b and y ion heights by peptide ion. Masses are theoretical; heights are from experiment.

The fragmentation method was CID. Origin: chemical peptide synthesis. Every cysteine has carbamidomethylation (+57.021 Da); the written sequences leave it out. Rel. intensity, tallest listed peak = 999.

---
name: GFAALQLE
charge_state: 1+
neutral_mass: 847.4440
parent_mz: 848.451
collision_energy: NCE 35
moz: [701.398, 644.361, 588.314, 573.324, 502.287, 460.255, 389.203, 347.171, 276.134]
int: [999, 60, 380, 140, 60, 250, 90, 80, 30]
ann: ["b7", "y6", "b6", "y5", "y4", "b5", "y3", "b4", "b3"]

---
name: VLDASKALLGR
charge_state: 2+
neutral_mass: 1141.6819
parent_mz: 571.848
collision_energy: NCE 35
moz: [1043.621, 968.578, 930.537, 911.556, 815.510, 798.472, 744.473, 685.388, 657.441, 614.351, 529.346, 522.314, 486.256, 484.792, 465.772, 458.309, 408.259, 399.740, 399.224, 372.740, 345.224, 343.198, 329.224, 328.187, 232.140, 213.160, 175.119]
int: [20, 40, 490, 70, 190, 70, 410, 120, 360, 60, 799, 430, 110, 30, 999, 310, 290, 90, 569, 80, 170, 10, 50, 250, 80, 120, 250]
ann: ["y10", "b10", "y9", "b9", "y8", "b8", "y7", "b7", "y6", "b6", "y5", "y10^2", "b5", "b10^2", "y9^2", "y4", "y8^2", "b8^2", "b4", "y7^2", "y3", "b7^2", "y6^2", "b3", "y2", "b2", "y1"]

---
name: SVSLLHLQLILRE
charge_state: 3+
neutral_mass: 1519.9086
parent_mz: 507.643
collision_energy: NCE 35
moz: [667.911, 643.414, 624.395, 567.853, 496.300, 417.246, 187.108]
int: [999, 10, 20, 30, 10, 10, 40]
ann: ["y11^2", "y5", "y10^2", "y9^2", "b9^2", "y3", "b2"]

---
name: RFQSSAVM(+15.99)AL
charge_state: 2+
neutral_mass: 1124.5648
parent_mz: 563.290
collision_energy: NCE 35
moz: [994.477, 923.440, 776.405, 694.344, 677.337, 607.312, 606.299, 520.280, 519.267, 497.742, 462.224, 449.243, 432.235, 388.706, 350.174, 203.139]
int: [70, 290, 280, 40, 80, 20, 30, 30, 20, 999, 380, 60, 70, 20, 190, 90]
ann: ["b9", "b8", "b7", "y7", "b6", "y6", "b5", "y5", "b4", "b9^2", "b8^2", "y4", "b3", "b7^2", "y3", "y2"]

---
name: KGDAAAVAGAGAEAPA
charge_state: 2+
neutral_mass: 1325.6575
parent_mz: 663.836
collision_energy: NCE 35
moz: [1141.548, 1140.564, 1069.527, 955.484, 940.485, 884.447, 869.448, 813.410, 812.426, 741.389, 714.342, 684.367, 643.305, 619.312, 613.330, 586.283, 570.786, 535.267, 515.246, 514.262, 458.225, 443.225, 387.187, 342.687, 258.145, 187.108]
int: [490, 999, 150, 20, 50, 20, 20, 90, 120, 40, 190, 120, 110, 400, 270, 30, 120, 50, 60, 60, 10, 30, 10, 10, 40, 30]
ann: ["y14", "b14", "b13", "y12", "b12", "y11", "b11", "y10", "b10", "b9", "y9", "b8", "y8", "b15^2", "b7", "y7", "b14^2", "b13^2", "y6", "b6", "y5", "b5", "y4", "b8^2", "y3", "y2"]

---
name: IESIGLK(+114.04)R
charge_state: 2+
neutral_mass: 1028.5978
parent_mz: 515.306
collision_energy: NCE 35
moz: [916.521, 855.493, 787.478, 700.446, 613.356, 587.362, 530.341, 500.271, 458.764, 443.250, 417.257, 350.727, 330.166, 294.185, 243.134, 175.119]
int: [20, 20, 689, 150, 40, 999, 170, 50, 330, 70, 290, 30, 290, 20, 739, 90]
ann: ["y7", "b7", "y6", "y5", "b6", "y4", "y3", "b5", "y7^2", "b4", "y2", "y5^2", "b3", "y4^2", "b2", "y1"]